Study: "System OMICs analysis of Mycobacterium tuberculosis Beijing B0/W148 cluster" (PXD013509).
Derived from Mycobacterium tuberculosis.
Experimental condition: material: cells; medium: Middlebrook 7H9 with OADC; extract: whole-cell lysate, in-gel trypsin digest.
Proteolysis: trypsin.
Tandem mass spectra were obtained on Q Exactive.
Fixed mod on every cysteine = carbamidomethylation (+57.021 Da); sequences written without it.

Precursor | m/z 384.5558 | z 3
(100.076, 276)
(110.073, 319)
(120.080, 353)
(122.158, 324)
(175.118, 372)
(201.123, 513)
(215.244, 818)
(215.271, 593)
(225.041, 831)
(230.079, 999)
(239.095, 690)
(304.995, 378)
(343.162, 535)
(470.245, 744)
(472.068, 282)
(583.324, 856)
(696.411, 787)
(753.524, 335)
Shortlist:
* IDNLLLHGTR [confident, 99%]
Error: -0.2 ppm; Explained intensity: 41%; Bonds covered: 5 of 9; Species: Mycobacterium tuberculosis
Explained peaks: 175.118 (y1+) | 470.245 (y4+) | 583.324 (y5+) | 696.411 (y6+) | 343.162 (b3+) | 201.123 (a2+) | 110.073 (immonium H)